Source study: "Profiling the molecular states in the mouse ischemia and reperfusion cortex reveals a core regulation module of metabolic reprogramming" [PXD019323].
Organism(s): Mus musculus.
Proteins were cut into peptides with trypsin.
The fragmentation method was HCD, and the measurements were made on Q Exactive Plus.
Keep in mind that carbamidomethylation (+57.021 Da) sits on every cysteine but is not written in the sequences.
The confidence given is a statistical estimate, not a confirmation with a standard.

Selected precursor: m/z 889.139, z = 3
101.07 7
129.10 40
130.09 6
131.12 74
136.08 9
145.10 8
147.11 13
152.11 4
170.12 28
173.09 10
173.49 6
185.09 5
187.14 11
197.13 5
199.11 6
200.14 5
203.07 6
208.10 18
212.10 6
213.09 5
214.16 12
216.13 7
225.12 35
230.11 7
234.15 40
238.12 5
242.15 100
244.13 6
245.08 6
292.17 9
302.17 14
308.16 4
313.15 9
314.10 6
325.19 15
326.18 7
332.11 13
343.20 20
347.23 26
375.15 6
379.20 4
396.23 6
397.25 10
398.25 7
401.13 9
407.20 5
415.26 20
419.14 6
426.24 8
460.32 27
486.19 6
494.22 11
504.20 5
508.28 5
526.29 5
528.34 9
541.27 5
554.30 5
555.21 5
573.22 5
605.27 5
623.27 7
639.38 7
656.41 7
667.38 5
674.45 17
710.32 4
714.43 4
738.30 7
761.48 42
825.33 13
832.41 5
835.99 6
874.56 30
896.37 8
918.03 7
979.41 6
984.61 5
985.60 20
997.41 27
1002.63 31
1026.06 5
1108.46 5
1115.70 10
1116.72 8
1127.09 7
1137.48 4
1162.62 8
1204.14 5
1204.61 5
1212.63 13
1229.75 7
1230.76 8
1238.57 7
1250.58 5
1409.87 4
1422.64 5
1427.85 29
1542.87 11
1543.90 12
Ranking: {"LQTASDESYKDPTNIQLSK(hib)LLSK": 0.90}
Modifications: hydroxyisobutyrylation on K19
Matched intensity: 67%
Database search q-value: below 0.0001
Protein match: Spectrin alpha chain, non-erythrocytic 1 (Sptan1, A3KGU9)
Position in protein: 1571-1593
Neutral mass: 2664.395 Da
Order not fixed by the main ion series: L1-Q2, A4-Y9, P12-T13
Ion assignments: 242.15 -> b2; 761.48 -> y6; 129.10 -> y1-H2O; 234.15 -> y2; 225.12 -> b2-NH3; 1002.63 -> y8; 874.56 -> y7; 1427.85 -> y12; 460.32 -> y4; 347.23 -> y3; 985.60 -> y8-NH3; 343.20 -> b3; 415.26 -> LSK(hib) internal; 674.45 -> y5; 325.19 -> b3-H2O; 302.17 -> SK(hib) internal; 1212.63 -> y21++; 147.11 -> y1; 332.11 -> SDE internal; 214.16 -> a2; 1542.87 -> y13; 1115.70 -> y9; 173.09 -> TA internal; 136.08 -> immonium Y; 528.34 -> LSK(hib)L internal; 292.17 -> YK internal; 313.15 -> PTN internal; 145.10 -> TA-CO internal; 426.24 -> PTNI internal; 1230.76 -> y10 M+1; 1229.75 -> y10; 216.13 -> y2-H2O; 1238.57 -> b11; 230.11 -> QT internal; 326.18 -> b3-NH3; 101.07 -> immonium Q; 314.10 -> SDE-H2O internal; 203.07 -> SD internal; 396.23 -> b4-H2O; 419.14 -> SDES internal; 212.10 -> QT-H2O internal; 130.09 -> y1-NH3; 244.13 -> KD internal; 375.15 -> TASD internal; 835.99 -> y14++; 245.08 -> DE internal; 199.11 -> PT internal; 667.38 -> PTNIQL internal; 984.61 -> y8-H2O; 1204.14 -> y21-NH3++; 185.09 -> DP-CO internal; 554.30 -> PTNIQ internal; 213.09 -> DP internal; 832.41 -> b15++; 407.20 -> YKD internal; 379.20 -> SYK internal; 714.43 -> y12++; 710.32 -> b13-NH3++